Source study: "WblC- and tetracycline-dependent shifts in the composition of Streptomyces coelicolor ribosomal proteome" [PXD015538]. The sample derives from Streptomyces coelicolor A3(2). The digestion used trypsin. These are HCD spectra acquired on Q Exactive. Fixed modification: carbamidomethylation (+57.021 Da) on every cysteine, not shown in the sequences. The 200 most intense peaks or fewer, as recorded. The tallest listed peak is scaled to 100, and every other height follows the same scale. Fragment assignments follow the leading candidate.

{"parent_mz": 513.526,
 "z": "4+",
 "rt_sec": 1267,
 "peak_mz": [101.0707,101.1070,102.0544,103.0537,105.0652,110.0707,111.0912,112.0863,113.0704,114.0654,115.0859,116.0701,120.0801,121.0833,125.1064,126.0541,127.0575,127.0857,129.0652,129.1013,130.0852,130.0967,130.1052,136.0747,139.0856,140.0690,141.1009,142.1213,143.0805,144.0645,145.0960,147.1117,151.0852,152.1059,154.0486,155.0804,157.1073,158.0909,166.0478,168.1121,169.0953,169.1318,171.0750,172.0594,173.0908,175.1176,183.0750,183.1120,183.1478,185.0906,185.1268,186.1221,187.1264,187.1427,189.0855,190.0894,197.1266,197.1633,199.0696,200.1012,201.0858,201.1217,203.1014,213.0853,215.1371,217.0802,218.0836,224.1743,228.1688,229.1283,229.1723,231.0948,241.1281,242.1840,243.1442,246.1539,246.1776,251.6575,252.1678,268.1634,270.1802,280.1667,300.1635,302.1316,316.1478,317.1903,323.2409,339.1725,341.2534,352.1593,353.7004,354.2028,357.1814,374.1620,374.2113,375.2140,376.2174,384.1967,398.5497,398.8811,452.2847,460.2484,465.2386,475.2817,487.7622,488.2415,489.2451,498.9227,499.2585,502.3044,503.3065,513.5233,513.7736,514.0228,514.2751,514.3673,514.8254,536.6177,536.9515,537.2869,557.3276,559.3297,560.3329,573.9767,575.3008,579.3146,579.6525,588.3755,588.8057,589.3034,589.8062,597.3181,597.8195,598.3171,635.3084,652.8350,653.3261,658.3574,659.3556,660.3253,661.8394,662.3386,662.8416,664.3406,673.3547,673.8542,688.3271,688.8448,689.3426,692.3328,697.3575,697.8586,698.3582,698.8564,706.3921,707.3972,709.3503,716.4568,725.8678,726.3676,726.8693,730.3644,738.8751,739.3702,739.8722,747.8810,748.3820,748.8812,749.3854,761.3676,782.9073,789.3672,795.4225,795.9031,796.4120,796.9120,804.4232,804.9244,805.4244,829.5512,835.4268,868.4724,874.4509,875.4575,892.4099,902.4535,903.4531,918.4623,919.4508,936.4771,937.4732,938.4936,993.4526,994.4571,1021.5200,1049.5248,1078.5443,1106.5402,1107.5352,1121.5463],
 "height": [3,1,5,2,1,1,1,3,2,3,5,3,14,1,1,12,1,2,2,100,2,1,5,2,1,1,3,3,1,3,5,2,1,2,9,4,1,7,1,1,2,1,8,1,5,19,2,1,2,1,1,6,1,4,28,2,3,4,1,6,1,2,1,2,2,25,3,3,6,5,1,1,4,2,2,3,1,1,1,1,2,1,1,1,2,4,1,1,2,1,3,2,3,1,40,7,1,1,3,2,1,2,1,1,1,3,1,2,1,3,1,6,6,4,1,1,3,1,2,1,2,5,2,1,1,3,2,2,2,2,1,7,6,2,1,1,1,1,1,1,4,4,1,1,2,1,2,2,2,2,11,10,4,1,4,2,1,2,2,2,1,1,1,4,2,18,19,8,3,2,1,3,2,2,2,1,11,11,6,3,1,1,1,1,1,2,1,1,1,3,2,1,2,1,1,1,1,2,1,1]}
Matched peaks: 101.07 internal-GA-CO | 101.11 K immonium | 102.05 E immonium | 112.09 R-NH3 immonium | 115.09 internal-AA-CO | 120.08 F immonium | 121.08 F immonium 13C | 129.07 internal-GA | 143.08 internal-AA | 145.10 internal-TA-CO | 155.08 internal-TA-H2O | 157.11 y1-H2O+ | 158.09 y1-NH3+ | 173.09 internal-TA | 175.12 y1+ | 183.08 internal-AE-H2O | 186.12 internal-GK | 187.13 internal-GK 13C | 187.14 internal-LT-CO | 189.09 a2+ | 190.09 a2+ 13C | 197.13 internal-LT-H2O | 199.07 b2-H2O+ | 200.10 internal-GAA | 201.09 internal-AE | 203.10 internal-ET-CO | 213.09 internal-ET-H2O | 215.14 internal-LT | 217.08 b2+ | 218.08 b2+ 13C | 228.17 internal-VK | 229.13 y2-NH3+ | 229.17 internal-VK 13C | 231.09 internal-ET | 242.18 internal-KL | 243.14 y5-NH3++ | 246.15 y2+ | 251.66 y5++ | 280.17 y6++ | 300.16 y3-NH3+ | 302.13 internal-TAE | 316.15 b3+ | 317.19 y3+ | 341.25 internal-VKL | 353.70 y7++ | 354.20 y7++ 13C | 357.18 y4-NH3+ | 374.21 y4+ | 375.21 y4+ 13C | 376.22 y4+ 13C2 | 398.55 y11+++ | 398.88 y11+++ 13C | 465.24 y13+++ | 488.24 internal-ETRT | 489.25 internal-ETRT 13C | 498.92 y14+++ | 499.26 y14+++ 13C | 502.30 y5+ | 503.31 y5+ 13C | 513.52 precursor++++ | 513.77 precursor++++ 13C | 514.02 precursor++++ 13C2 | 514.28 precursor++++ 13C3 | 536.62 y15+++ | 536.95 y15+++ 13C | 537.29 y15+++ 13C2 | 557.33 b5+ | 559.33 y6+ | 560.33 y6+ 13C | 579.31 y16+++ | 579.65 y16+++ 13C | 588.81 y11-NH3++ | 589.30 y11-NH3++ 13C | 589.81 y11-NH3++ 13C2 | 597.32 y11++ | 597.82 y11++ 13C | 598.32 y11++ 13C2 | 652.84 y12-H2O++ | 653.33 y12-NH3++ | 661.84 y12++ | 662.34 y12++ 13C | 662.84 y12++ 13C2 | 664.34 b12-H2O++ | 688.84 y13-NH3++ | 689.34 y13-NH3++ 13C | 697.36 y13++ | 697.86 y13++ 13C | 698.36 y13++ 13C2 | 698.86 y13++ 13C3 | 706.39 y7+ | 707.40 y7+ 13C | 738.88 y14-H2O++ | 739.37 y14-NH3++ | 739.87 y14-NH3++ 13C | 747.88 y14++ | 748.38 y14++ 13C | 748.88 y14++ 13C2 | 749.39 y14++ 13C3 | 795.42 y15-H2O++ | 795.90 y15-NH3++ | 796.41 y15-NH3++ 13C | 796.91 y15-NH3++ 13C2 | 804.42 y15++ | 804.92 y15++ 13C | 805.42 y15++ 13C2 | 868.47 y16++ | 919.45 y9-NH3+ | 936.48 y9+ | 937.47 y9+ 13C
Leading candidate: SEVKLTAETRTEFGKGAAR
Confidence: 99%
PTMs: none | Theoretical neutral mass: 2050.0807 Da | Intensity explained: 64% | Protein match: Large ribosomal subunit protein bL25 (rplY, Q9K3T9) | Taxon: Streptomyces coelicolor | Neutral mass: 2050.075 Da